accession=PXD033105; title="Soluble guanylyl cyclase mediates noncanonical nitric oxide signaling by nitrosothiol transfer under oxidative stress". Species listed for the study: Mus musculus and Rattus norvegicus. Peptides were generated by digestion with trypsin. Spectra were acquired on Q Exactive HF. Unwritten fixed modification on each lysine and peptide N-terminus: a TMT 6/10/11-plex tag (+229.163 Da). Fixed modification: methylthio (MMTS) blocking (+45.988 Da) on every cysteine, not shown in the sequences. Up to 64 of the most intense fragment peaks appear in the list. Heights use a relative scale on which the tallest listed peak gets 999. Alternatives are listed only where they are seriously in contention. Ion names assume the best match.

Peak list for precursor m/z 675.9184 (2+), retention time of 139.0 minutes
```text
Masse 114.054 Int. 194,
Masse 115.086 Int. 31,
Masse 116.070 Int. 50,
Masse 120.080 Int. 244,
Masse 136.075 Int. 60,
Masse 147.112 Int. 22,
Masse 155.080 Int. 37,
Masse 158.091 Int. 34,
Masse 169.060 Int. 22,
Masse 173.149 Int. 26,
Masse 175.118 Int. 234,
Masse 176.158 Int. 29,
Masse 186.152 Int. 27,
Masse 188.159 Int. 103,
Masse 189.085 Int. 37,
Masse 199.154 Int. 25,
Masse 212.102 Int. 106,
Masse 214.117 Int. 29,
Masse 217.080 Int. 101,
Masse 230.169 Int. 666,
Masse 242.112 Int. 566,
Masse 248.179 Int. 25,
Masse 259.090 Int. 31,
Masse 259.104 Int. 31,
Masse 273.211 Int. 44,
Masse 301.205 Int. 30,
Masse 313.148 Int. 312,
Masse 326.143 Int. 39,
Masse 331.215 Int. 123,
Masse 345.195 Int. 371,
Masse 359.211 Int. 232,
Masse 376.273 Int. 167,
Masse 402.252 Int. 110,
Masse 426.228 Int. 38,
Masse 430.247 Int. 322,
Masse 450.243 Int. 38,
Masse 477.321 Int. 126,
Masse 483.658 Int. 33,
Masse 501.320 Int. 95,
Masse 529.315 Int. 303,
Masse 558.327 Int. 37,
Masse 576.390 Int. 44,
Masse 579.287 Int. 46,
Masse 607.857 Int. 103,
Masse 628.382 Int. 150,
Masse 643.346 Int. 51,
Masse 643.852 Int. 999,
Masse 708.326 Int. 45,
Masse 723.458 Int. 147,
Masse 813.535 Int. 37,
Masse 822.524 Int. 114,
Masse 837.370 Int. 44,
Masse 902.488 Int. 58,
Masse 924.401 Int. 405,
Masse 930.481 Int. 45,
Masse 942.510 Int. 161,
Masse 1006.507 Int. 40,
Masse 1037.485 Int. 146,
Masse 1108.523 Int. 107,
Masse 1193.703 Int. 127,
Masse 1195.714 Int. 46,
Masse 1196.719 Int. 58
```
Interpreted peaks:
376.273 y1
477.321 y2
576.390 y3
723.458 y4
822.524 y5
359.211 b1
430.247 b2
529.315 b3
628.382 b4
331.215 a1
402.252 a2
501.320 a3
120.080 F immonium
230.169 cleaved tag
Proposed peptide: EAVVFVTK (confidence 0.99)
Calculated monoisotopic mass: 1349.8324 Da | Error: -7.5 ppm | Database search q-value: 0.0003 | Stretches of unproven order: none